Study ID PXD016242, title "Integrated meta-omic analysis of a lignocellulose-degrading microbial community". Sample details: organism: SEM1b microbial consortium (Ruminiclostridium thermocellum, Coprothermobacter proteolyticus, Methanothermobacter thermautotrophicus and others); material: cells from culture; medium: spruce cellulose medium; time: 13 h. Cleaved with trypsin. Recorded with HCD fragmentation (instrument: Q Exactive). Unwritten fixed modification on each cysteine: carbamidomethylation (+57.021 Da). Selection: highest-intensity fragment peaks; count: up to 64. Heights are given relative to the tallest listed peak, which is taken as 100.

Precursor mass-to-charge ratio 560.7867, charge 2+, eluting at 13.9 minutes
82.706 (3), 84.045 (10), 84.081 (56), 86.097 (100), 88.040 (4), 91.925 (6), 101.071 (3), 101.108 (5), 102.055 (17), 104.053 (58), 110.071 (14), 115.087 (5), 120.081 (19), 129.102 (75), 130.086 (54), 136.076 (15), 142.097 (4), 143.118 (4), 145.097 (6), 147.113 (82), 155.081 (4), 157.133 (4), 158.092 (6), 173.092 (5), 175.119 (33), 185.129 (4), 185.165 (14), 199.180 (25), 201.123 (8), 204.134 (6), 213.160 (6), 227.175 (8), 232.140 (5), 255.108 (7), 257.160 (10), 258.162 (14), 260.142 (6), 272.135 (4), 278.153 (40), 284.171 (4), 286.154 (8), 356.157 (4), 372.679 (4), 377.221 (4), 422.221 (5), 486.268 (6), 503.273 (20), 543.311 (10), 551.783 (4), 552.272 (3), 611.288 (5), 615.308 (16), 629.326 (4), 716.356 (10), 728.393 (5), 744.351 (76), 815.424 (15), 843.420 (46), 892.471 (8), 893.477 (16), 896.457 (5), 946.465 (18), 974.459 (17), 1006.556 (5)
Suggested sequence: DRTIEEVMK
Conf.: almost certain
Alternative assignments: none
Modifications: none
Chemical formula: C46H81N13O17S
Calculated mass: 1119.5594 Da
Mass error: -0.5 ppm
Matched intensity: 71%
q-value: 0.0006
Protein match: Cysteine desulfurase IscS (iscS, A3DDC6)
Position in protein: 272-280
Observed mass: 1119.559 Da
Order taken from the database: T3-I4
Explained peaks:
147.113 y1
278.153 y2
377.221 y3
503.273 y8^2
272.135 b2
486.268 b4
615.308 b5
744.351 b6
372.679 b6^2
843.420 b7
974.459 b8
129.102 y1-18
130.086 y1-17
260.142 y2-18
255.108 b2-17
356.157 b3-17
88.040 a1
716.356 a6
815.424 a7
946.465 a8
551.783 precursor-18^2
552.272 precursor-17^2
84.045 immonium E-18
84.081 immonium K-17
86.097 immonium L/I
101.108 immonium K
102.055 immonium E
104.053 immonium M